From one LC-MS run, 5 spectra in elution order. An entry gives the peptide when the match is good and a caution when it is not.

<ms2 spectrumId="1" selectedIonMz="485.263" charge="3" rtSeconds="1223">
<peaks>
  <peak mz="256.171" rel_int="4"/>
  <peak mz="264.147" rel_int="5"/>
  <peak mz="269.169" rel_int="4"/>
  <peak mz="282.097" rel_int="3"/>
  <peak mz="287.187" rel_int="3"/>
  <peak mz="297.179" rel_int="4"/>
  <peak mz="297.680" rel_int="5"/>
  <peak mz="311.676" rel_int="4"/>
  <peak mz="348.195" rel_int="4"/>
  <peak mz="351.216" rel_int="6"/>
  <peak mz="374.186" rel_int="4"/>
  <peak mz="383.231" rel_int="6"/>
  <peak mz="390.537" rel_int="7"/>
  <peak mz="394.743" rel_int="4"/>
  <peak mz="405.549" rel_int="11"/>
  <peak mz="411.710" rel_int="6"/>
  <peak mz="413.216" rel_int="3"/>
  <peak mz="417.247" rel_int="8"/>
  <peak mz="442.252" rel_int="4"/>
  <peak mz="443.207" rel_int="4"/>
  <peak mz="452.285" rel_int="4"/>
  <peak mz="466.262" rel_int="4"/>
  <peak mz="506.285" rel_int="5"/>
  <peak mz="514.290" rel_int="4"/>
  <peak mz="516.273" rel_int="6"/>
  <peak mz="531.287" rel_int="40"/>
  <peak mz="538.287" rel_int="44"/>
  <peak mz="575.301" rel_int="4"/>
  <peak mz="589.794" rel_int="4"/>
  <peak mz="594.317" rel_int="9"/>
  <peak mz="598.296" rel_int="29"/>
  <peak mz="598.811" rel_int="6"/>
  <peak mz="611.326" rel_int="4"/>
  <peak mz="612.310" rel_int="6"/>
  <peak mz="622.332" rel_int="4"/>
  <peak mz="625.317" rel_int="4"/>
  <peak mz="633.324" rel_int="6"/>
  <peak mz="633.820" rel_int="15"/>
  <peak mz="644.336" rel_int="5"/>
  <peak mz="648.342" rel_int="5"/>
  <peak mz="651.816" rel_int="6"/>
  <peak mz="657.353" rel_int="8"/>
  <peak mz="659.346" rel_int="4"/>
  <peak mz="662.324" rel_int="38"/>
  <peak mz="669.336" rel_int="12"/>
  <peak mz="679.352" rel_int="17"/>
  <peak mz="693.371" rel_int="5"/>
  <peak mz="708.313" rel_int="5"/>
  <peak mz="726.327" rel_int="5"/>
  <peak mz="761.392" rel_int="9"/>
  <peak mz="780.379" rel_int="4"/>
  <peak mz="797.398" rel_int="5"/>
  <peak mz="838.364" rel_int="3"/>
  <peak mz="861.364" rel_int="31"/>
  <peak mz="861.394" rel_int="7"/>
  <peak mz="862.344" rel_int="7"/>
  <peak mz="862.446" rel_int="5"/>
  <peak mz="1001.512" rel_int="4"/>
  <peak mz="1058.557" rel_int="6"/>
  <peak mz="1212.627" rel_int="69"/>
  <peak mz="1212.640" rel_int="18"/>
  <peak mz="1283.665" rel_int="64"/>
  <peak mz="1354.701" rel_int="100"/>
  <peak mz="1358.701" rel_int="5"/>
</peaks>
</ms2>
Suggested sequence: VAAHGRTVMGGLER
Confidence in the match: 99%
Competing matches: nothing close
Molecular formula: C60H104N22O18S
Fragment ions: 1354.701 (y13), 1212.627 (y11), 1283.665 (y12), 538.287 (y10++), 531.287 (y5), 662.324 (y6), 598.296 (y11-NH3++), 633.820 (y12-NH3++), 669.336 (y13-NH3++), 761.392 (y7), 417.247 (y3), 633.324 (y12-H2O++), 693.371 (b7), 862.446 (y8), 1001.512 (y9-NH3), 575.301 (b6-NH3)

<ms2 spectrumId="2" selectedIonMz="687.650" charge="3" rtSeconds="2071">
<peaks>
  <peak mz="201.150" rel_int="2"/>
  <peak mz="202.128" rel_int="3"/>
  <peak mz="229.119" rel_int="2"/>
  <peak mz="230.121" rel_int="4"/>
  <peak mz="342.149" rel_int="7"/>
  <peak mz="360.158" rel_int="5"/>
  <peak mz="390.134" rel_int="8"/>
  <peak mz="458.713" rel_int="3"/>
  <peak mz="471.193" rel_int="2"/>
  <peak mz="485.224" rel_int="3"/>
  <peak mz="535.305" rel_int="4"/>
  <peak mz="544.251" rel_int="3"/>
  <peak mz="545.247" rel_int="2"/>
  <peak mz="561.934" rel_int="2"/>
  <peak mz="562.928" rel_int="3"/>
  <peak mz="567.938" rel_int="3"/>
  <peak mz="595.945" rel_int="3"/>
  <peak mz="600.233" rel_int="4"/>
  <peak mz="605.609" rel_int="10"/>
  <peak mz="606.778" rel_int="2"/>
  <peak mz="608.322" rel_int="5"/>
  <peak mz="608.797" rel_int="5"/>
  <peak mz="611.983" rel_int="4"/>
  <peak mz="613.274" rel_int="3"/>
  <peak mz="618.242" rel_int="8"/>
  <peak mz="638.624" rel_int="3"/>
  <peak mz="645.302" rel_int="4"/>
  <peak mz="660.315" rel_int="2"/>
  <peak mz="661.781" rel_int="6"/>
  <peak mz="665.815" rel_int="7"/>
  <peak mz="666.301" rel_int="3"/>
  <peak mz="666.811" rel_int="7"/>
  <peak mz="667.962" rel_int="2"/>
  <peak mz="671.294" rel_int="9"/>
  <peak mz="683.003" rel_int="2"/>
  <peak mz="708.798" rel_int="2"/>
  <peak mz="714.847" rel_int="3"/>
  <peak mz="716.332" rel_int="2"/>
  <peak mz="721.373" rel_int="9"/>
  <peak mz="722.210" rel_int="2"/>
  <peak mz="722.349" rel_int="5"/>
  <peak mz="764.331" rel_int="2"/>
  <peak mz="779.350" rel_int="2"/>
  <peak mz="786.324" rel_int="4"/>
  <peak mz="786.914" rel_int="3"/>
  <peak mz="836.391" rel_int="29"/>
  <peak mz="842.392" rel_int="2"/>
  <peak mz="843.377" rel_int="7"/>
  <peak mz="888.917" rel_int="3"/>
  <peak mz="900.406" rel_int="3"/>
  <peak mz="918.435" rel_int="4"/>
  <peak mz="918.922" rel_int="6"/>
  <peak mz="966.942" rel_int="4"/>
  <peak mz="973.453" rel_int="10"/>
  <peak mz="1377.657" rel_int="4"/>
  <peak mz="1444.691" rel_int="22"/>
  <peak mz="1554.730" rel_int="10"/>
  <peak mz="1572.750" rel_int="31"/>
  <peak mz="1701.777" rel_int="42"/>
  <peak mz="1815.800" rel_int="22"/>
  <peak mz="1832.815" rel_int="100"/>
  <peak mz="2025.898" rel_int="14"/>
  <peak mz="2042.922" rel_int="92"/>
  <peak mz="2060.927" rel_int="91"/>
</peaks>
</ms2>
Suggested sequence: EVMEELDKNHDGEVNFR
Confidence in the match: 99%
Competing matches: nothing close
Molecular formula: C86H133N25O32S
Fragment ions: 1832.815 (y15), 2060.927 (prec), 1701.777 (y14), 1572.750 (y13), 836.391 (y7), 1815.800 (y15-NH3), 1554.730 (y13-H2O), 973.453 (y8), 721.373 (y6), 390.134 (int(MEE)), 618.242 (b5), 342.149 (b3-H2O), 665.815 (y11++), 661.781 (b11-H2O++), 360.158 (b3), 722.349 (y12++), 535.305 (y4), 600.233 (b5-H2O), 613.274 (b10++), 544.251 (y9++), 567.938 (y14+++), 842.392 (y14-H2O++), 229.119 (b2), 471.193 (b4-H2O)

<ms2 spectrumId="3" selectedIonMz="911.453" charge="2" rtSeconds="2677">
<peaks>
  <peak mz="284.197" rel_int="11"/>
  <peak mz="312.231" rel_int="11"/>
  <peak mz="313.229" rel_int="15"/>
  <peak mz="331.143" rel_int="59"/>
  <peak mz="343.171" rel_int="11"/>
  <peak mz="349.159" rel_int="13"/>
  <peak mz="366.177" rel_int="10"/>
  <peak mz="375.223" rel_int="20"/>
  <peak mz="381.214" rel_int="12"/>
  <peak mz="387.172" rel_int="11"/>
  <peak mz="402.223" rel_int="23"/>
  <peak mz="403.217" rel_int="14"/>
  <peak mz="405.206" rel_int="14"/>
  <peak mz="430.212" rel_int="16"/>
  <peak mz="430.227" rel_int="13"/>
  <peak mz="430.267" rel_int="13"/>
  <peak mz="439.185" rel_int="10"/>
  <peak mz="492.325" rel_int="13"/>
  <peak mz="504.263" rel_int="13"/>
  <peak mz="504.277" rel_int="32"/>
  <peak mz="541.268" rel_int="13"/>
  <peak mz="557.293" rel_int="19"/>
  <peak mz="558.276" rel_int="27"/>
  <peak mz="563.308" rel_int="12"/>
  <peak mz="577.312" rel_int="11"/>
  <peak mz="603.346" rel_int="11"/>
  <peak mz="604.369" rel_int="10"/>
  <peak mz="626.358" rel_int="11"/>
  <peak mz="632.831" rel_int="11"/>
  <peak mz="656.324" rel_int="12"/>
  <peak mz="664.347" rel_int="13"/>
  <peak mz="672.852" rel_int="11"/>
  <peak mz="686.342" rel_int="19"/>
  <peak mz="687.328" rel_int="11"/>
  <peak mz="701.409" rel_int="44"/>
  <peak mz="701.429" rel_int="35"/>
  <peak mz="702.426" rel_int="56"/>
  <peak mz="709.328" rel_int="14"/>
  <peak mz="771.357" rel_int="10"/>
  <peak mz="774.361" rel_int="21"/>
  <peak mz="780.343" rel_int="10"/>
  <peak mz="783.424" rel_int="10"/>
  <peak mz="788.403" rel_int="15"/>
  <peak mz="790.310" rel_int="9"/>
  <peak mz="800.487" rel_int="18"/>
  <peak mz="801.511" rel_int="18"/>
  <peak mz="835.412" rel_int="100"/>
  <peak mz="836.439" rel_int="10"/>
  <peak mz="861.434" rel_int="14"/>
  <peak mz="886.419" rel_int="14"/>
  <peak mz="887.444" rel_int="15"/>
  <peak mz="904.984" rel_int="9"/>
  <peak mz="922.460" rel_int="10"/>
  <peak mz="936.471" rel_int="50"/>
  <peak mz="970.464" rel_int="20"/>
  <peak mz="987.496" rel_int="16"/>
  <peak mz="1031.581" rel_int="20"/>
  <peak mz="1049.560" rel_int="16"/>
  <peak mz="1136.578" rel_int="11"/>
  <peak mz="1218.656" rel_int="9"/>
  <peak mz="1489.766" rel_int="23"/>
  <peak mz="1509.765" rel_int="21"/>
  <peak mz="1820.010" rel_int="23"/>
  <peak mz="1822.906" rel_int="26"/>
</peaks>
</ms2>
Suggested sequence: AQMVQQSLTPYAEDLK
Confidence in the match: 99%
Competing matches: nothing close
Molecular formula: C79H128N20O27S
Fragment ions: 835.412 (y7), 331.143 (b3), 936.471 (y8), 558.276 (b5), 970.464 (b9-NH3), 375.223 (y3), 557.293 (y5-H2O), 686.342 (b6), 430.212 (b4), 987.496 (b9), 1049.560 (y9), 504.263 (y4), 430.227 (int(QSLT)), 1136.578 (y10), 632.831 (y11++)

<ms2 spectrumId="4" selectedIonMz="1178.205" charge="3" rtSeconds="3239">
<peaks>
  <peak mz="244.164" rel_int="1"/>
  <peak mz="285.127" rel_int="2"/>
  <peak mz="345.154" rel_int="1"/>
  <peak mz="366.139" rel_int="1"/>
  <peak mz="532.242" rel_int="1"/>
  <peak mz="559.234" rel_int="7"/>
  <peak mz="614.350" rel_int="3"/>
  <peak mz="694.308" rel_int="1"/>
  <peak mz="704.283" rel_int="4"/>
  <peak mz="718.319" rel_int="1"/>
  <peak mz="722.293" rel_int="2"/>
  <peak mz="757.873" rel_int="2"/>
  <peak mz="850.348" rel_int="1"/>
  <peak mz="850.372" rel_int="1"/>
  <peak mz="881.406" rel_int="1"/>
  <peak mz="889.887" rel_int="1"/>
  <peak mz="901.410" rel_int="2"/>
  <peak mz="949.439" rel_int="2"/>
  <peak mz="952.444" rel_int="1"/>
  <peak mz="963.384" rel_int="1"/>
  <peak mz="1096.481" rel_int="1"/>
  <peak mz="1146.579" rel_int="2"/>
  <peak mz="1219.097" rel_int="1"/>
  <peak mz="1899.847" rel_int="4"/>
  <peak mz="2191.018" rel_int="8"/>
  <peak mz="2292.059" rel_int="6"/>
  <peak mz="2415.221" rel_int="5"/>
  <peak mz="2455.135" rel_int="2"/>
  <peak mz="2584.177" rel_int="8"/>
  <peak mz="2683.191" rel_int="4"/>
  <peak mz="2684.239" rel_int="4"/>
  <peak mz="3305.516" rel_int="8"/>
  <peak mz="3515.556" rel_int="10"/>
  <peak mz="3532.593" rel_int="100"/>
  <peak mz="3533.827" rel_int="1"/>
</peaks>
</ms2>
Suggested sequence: DLGDGTYQVEYTPYEEGTHSVEVAYDSSPVPK
Confidence in the match: 90%
Competing matches: nothing close
Molecular formula: C156H226N36O58
Fragment ions: 3532.593 (prec), 2584.177 (y23), 2191.018 (y20), 559.234 (b6), 2292.059 (y21), 2683.191 (y24), 704.283 (b7-H2O), 614.350 (y6), 722.293 (b7), 2455.135 (y22), 757.873 (y14++), 949.439 (b9), 244.164 (y2), 850.348 (b8)

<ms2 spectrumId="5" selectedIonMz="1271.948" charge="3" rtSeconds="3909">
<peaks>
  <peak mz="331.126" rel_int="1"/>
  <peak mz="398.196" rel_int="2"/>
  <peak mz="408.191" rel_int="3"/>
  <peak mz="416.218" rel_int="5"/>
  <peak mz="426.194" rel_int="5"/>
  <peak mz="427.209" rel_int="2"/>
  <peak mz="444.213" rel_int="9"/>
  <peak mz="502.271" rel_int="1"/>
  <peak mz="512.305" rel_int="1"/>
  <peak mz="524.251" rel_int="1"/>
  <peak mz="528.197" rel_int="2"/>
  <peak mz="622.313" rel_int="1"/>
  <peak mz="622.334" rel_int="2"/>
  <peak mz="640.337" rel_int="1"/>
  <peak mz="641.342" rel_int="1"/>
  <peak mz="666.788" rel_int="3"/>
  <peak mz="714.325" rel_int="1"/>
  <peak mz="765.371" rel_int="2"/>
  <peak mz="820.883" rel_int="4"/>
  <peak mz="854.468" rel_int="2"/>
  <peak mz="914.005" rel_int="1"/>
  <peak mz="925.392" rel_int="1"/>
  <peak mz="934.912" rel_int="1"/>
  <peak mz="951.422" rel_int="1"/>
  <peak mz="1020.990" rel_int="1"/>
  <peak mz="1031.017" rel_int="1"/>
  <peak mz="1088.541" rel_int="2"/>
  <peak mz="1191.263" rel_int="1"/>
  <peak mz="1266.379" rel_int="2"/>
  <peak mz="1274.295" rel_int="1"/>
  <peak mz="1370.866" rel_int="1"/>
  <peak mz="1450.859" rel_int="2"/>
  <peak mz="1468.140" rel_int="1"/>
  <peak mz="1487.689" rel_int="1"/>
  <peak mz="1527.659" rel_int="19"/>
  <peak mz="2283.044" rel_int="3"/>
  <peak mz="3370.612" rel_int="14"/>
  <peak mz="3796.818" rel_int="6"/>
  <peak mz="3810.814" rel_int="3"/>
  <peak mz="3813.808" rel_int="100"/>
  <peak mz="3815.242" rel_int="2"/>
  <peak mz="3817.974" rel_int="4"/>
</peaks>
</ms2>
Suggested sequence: EGGSIPVTLTFQEATGQNVMLLPVGSSDDGAHSQNEK
Confidence in the match: 60%
Competing matches: nothing close
Fragment ions: 1527.659 (y15), 3370.612 (y32), 444.213 (b5), 426.194 (b5-H2O), 416.218 (a5), 820.883 (y16++), 2283.044 (y22), 854.468 (b9), 398.196 (y7-H2O++), 331.126 (b4), 622.313 (b7-H2O), 640.337 (b7)

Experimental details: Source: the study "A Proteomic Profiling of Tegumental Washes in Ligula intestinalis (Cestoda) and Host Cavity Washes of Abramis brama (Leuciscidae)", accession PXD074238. Sample details: extract: PBS wash with protease inhibitors. Cleavage enzyme: trypsin. MS instrument: timsTOF Pro.